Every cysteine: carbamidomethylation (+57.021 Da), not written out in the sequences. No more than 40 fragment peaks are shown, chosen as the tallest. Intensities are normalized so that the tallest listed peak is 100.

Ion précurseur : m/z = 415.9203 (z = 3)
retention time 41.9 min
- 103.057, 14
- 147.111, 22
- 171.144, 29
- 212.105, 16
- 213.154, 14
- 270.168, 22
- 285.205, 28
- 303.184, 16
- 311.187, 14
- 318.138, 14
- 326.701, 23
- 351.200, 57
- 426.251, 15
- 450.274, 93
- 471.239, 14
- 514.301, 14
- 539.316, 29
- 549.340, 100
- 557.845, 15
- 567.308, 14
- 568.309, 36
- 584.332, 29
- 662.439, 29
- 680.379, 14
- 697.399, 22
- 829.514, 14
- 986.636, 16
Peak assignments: 147.111 y1 | 351.200 y3 | 450.274 y4 | 549.340 y5 | 557.845 y10(2+) | 471.239 b4 | 584.332 b5 | 697.399 b6 | 680.379 b6-NH3
Likeliest peptide: MKPNILVVGFK [confident, 99%]
PTMs: none | Precursor mass error: +6.1 ppm | Explained intensity: 50% | Bond coverage: 7 of 10 | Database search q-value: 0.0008 | Organism: Mus musculus | Stretches of unproven order: K2-N4, G9-F10

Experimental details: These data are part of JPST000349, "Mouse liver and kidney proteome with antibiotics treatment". The sample was sourced from Mus musculus. Conditions of this sample: material: kidney. Peptides were produced with trypsin as the protease. What were the spectra measured on? TripleTOF 5600.